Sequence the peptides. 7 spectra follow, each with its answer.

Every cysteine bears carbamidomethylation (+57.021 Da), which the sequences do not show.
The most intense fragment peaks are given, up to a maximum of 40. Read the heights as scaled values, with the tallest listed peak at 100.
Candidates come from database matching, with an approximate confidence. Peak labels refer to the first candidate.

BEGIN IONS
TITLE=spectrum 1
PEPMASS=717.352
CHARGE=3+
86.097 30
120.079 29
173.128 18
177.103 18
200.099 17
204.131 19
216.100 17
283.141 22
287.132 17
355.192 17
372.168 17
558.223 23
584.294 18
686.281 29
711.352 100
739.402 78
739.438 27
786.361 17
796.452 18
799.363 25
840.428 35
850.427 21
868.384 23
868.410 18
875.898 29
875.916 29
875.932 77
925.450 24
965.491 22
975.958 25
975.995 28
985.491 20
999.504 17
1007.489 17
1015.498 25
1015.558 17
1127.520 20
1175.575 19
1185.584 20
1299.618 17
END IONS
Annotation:
y2 +GK	204.131
y8	868.410
y9 +P	965.491
y16 2+	875.932
y17 2+ +V	925.450
y18 2+ +T	975.995
b11	1185.584
y8-H2O	850.427
b3-H2O	283.141
b11-H2O 2+	584.294
prec-H2O 3+	711.352
int. NT	216.100
L/I immonium	86.097
F immonium	120.079
Peptide: QATVGDINTERPGMLDFTGK, 90%
Modifications: none
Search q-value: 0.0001
Order not shown by the fragments: Q1-A2, G5-R11, G13-T18, G19-K20

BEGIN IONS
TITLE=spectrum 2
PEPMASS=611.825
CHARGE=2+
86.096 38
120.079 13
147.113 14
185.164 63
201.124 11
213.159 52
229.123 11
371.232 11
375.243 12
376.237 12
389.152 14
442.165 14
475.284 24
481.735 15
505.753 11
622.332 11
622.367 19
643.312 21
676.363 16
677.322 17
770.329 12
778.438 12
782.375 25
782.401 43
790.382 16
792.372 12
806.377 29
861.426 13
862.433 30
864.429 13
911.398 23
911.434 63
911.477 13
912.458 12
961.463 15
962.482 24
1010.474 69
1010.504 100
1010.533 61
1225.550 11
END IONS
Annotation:
y1 +K	147.113
y4 +SQL	475.284
y5 +F	622.367
y6 +C	782.375
y7 +E	911.434
y8 +V	1010.504
y8 2+	505.753
b2 +LV	213.159
y3-NH3	371.232
a2	185.164
int. VEC	389.152
L/I immonium	86.096
F immonium	120.079
Peptide: LVVECFSQLK, 99%
Modifications: only the fixed ones
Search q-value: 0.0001
Order not shown by the fragments: L1-V2, S7-L9

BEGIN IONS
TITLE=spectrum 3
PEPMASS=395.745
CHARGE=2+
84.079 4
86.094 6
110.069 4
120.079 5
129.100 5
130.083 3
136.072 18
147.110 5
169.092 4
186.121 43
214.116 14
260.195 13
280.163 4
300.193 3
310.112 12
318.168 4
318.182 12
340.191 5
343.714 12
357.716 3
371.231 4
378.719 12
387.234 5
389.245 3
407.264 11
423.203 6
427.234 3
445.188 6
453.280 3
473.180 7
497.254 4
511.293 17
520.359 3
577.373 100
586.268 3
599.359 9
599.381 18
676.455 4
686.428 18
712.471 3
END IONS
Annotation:
y1 +K	147.110
y2 +L	260.195
y3 +F	407.264
y4 +I	520.359
y5 +G	577.373
b2 +NV	214.116
y1-H2O	129.100
a2	186.121
prec-NH3 2+	387.234
int. GIF	318.182
K-NH3 immonium	84.079
L/I immonium	86.094
F immonium	120.079
Peptide: NVGIFLK, 99%
Modifications: none
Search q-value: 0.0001
Order not shown by the fragments: N1-V2

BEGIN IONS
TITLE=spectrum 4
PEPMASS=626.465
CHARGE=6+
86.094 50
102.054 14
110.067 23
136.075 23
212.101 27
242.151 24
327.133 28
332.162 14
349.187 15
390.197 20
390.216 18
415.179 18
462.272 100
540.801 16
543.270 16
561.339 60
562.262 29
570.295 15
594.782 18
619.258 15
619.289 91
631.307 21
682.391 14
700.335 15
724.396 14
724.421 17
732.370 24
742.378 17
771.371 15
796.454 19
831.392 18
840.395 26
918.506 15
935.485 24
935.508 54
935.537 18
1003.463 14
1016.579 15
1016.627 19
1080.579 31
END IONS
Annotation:
y3 +SSR	349.187
y4 +L	462.272
y5 +V	561.339
y6 +Y	724.396
y8 +PN	935.485
b4	415.179
b5 +K	543.270
b15 2+	840.395
b18 2+ +PDN	1003.463
y3-NH3	332.162
y11-NH3 2+	631.307
b15-H2O 2+	831.392
int. LQ	242.151
int. NPD	327.133
L/I immonium	86.094
Y immonium	136.075
Peptide: HGGYKPSDEHKTDLNPDNLQGGDDLDPNYVLSSR, 90%
Modifications: none
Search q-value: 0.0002
Order not shown by the fragments: H1-Y4, P6-N15, P16-N18, L19-D26, P27-N28, S32-R34

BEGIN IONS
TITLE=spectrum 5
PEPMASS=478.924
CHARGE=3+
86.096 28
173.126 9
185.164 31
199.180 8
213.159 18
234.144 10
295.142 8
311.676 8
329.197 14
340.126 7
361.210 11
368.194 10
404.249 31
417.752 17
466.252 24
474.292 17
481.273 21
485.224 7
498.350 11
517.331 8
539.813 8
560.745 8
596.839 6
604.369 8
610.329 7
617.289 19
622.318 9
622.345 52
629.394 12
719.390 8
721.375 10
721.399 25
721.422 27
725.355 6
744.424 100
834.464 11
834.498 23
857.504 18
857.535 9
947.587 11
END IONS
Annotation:
y3 +GPR	329.197
y4 +H	466.252
y6 +GV	622.345
y6 2+	311.676
y7 +V	721.399
y7 2+	361.210
y8 +L	834.498
y8 2+	417.752
y9 +L	947.587
y9 2+	474.292
y10 2+ +M	539.813
y11 2+ +N	596.839
b4-NH3	340.126
b13-NH3 2+	622.318
L/I immonium	86.096
Peptide: AGNNMLLVGVHGPR, 99%
Modifications: none
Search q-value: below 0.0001
Order not shown by the fragments: A1-N3, G9-V10, G12-R14

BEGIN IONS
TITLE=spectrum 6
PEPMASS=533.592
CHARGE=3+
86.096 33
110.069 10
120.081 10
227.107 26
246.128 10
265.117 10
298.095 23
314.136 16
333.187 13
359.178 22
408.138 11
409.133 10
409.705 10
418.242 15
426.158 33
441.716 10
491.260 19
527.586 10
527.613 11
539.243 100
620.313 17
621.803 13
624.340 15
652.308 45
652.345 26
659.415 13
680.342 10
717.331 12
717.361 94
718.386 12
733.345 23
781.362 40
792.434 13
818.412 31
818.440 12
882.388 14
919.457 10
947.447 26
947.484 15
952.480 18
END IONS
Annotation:
y4	491.260
y5 +E	620.313
y6 +P	717.361
y6 2+	359.178
y7 +T	818.412
y7 2+	409.705
y8 +E	947.447
b2 +HC	298.095
b3 +Q	426.158
b4 +L	539.243
b6 +LE	781.362
b7 2+ +T	441.716
b3-H2O	408.138
b3-NH3	409.133
prec-H2O 3+	527.586
int. PES	314.136
L/I immonium	86.096
H immonium	110.069
Peptide: HCQLLETPESWAK, 99%
Modifications: only the fixed ones
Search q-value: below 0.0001
Order not shown by the fragments: H1-C2, S10-K13

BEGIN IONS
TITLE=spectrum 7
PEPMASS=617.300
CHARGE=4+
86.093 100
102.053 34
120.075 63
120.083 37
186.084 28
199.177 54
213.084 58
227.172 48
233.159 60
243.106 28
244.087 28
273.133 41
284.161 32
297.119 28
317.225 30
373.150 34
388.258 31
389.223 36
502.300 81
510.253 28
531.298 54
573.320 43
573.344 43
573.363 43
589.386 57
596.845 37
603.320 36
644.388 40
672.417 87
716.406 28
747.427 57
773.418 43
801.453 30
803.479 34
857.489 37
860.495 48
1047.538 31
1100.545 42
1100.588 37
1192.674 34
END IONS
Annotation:
y3 +GIK	317.225
y4 +A	388.258
y6 +AN	573.344
y7 +V	672.417
y8 +E	801.453
y11 +PDS	1100.545
b2 +LI	227.172
b4 +FQ	502.300
a2	199.177
int. IFQ	389.223
F immonium	120.083
Peptide: LIFQNCAEFNEPDSEVANAGIK, 90%
Modifications: only the fixed ones
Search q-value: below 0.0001
Order not shown by the fragments: F3-Q4, N5-E11, P12-S14, A17-N18, G20-K22

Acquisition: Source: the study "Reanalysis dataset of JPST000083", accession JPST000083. The origin of the sample is Homo sapiens. Deep proteome profiling of a human induced pluripotent stem cell line by single-shot LC-MS/MS on a two-meter monolithic silica C18 capillary column without prefractionation. there are no experimental groups. Digestion protease: trypsin. Mass spectrometer: TripleTOF 5600.